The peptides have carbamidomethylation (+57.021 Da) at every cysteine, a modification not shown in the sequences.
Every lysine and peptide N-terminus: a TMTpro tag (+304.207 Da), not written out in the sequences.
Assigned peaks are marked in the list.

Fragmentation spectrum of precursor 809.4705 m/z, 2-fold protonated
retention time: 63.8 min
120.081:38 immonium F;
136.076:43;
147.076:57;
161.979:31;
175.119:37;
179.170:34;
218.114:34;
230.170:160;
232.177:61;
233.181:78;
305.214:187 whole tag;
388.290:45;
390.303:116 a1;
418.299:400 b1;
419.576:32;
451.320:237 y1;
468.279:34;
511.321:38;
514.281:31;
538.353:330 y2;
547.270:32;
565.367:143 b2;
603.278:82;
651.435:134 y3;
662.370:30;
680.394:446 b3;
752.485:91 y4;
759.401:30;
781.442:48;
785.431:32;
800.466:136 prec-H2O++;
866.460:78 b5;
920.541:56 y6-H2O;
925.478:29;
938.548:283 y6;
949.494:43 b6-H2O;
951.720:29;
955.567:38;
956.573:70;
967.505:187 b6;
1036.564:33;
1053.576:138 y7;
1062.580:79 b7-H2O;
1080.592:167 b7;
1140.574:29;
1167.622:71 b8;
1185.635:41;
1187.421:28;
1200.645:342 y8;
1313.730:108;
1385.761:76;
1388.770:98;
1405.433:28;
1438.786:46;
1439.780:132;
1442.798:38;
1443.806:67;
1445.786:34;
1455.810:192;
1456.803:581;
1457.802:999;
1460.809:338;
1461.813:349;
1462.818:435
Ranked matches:
* LFDEGTISK, 0.99
Modifications: only the fixed ones
Calculated mass: 1616.9271 Da
Error: -0.4 ppm
Bond coverage: 7 of 8
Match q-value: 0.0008
Protein's organism: Mus musculus
Order not fixed by the main ion series: E4-G5

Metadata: The material is from Mus musculus. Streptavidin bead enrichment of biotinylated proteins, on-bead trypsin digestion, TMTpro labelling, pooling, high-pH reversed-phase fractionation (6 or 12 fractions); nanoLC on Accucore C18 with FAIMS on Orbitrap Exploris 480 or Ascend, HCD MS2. Sample conditions: extract: streptavidin-enriched biotinylated proteins; fraction: fraction 6. The enzyme used for digestion was trypsin. Fragmentation by HCD.